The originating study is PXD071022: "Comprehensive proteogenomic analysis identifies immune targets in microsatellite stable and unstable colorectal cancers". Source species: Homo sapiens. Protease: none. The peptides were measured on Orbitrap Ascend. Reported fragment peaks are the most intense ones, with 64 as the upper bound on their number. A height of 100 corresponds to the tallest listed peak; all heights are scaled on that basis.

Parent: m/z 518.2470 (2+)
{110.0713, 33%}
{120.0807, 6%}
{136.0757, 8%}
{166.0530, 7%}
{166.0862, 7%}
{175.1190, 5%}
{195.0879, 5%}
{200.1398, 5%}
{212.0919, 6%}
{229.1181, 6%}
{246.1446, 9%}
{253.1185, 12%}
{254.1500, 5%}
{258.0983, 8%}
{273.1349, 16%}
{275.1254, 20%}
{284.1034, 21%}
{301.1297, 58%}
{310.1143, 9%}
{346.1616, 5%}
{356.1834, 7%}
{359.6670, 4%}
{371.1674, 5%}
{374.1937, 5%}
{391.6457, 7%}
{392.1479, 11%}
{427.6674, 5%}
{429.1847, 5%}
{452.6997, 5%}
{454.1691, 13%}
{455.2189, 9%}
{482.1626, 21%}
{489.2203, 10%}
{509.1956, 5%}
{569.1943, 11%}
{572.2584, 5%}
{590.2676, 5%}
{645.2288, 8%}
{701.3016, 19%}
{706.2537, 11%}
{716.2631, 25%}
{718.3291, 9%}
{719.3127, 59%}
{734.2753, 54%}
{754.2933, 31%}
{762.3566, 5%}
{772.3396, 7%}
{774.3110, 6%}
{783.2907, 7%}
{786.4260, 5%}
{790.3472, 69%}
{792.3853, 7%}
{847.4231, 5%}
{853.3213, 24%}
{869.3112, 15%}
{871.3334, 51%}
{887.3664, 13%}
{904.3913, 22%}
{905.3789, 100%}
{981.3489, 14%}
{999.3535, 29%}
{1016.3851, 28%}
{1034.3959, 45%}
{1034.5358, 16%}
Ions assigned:
  246.14 y2
  275.13 b2
  374.19 b3
  489.22 b4
  590.27 b5
  719.31 b6
  790.35 b7
  904.39 b8
  452.70 b8(2+)
  229.12 y2-17
  356.18 b3-18
  572.26 b5-18
  701.30 b6-18
  772.34 b7-18
  887.37 b8-17
  762.36 a7
  110.07 Imm-H
Suggested sequence: HHVDTEANI [firm, 99%]
Modified residues: none
Calculated monoisotopic mass: 1034.4781 Da
Precursor error: +1.3 ppm
Intensity explained: 28%
Bond coverage: 7 of 8
Protein match: Dedicator of cytokinesis protein 10 (DOCK10, Q96BY6)
Location: 1474-1482
Observed mass: 1034.479 Da
Order taken from the database: none